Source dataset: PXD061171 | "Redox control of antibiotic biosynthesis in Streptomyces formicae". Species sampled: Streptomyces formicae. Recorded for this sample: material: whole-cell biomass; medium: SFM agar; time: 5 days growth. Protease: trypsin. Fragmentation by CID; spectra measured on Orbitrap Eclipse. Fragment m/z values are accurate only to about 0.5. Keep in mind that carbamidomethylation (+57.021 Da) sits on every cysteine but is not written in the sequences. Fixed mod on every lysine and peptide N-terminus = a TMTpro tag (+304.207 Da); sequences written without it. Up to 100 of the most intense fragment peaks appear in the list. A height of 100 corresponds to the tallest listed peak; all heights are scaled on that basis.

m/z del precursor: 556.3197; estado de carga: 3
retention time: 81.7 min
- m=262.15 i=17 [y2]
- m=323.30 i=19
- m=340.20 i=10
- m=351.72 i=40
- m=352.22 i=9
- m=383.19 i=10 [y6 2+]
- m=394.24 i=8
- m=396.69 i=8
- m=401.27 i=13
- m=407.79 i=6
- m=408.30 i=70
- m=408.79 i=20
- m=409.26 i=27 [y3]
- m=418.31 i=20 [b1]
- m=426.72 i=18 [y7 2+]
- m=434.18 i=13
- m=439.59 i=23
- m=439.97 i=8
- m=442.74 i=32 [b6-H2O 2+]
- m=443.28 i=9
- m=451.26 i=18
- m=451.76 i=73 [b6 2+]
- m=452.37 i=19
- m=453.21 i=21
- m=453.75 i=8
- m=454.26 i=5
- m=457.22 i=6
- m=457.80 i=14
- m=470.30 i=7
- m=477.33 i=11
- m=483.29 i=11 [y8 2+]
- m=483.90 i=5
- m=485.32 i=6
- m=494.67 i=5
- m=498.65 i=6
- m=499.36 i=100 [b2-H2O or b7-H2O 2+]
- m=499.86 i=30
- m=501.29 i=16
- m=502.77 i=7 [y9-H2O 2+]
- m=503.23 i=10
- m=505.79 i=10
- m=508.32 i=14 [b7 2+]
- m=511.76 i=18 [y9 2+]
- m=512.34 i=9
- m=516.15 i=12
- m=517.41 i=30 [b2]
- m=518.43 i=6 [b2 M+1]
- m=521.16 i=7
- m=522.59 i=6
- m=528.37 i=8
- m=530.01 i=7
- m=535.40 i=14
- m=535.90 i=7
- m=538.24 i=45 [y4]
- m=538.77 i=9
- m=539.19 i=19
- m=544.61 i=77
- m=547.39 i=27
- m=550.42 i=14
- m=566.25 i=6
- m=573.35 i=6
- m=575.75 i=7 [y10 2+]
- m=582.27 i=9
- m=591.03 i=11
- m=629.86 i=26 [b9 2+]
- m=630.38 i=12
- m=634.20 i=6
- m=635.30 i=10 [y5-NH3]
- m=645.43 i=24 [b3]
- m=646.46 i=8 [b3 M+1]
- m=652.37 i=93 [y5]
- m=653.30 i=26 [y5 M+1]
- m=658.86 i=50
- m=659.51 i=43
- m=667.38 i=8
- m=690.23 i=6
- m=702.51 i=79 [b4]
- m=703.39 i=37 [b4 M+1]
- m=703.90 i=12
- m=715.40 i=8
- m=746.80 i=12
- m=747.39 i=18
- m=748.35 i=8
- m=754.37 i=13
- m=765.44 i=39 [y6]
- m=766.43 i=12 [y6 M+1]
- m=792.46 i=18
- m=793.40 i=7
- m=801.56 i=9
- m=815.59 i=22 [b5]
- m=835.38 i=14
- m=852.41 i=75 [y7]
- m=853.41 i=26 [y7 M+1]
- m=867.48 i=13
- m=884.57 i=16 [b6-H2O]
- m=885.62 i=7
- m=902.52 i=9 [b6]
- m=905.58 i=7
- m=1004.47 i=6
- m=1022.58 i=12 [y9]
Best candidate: IVQGLSINEFSR
How sure: almost certain, 99%
Elemental formula: C68[13C]7H124N18[15N]2O22
Calculated monoisotopic mass: 1665.9375 Da
Error: -0.1 ppm
Share of listed intensity explained: 49%
Taxon: Streptomyces formicae
Precursor neutral mass: 1665.937 Da
Specificity: one end was not made by the enzyme
Order not shown by the fragments: S11-R12